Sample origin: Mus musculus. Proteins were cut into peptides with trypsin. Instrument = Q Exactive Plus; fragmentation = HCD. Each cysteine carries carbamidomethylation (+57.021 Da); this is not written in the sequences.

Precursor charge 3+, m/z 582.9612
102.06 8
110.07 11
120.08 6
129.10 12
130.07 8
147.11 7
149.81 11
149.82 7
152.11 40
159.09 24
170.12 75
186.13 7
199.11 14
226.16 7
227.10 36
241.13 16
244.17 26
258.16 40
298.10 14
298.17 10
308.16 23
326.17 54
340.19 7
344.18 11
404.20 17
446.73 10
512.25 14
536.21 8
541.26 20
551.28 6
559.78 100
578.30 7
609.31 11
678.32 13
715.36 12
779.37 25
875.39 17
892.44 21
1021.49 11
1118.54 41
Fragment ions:
m/z 102.06: a1
m/z 110.07: imm H
m/z 129.10: y1-H2O
m/z 147.11: y1
m/z 159.09: imm W
m/z 199.11: internal-PE-CO
m/z 226.16: y2-H2O
m/z 227.10: internal-PE
m/z 244.17: y2
m/z 298.10: internal-HC
m/z 326.17: b2-H2O
m/z 340.19: internal-PEI
m/z 344.18: b2
m/z 404.20: y3
m/z 446.73: y7²⁺
m/z 512.25: b3-H2O
m/z 536.21: internal-THHC
m/z 541.26: y4
m/z 559.78: y9²⁺
m/z 578.30: internal-PEITH
m/z 609.31: y10²⁺
m/z 678.32: y5
m/z 715.36: internal-PEITHH
m/z 779.37: y6
m/z 892.44: y7
m/z 1021.49: y8
m/z 1118.54: y9
Possible sequences:
1. EK[hydroxyisobutyryl]WVPEITHHCPK, probability 90%
Calculated monoisotopic mass: 1745.8559 Da | Precursor error: +3.3 ppm | Matched intensity: 67% | Bond coverage: 11 of 12 | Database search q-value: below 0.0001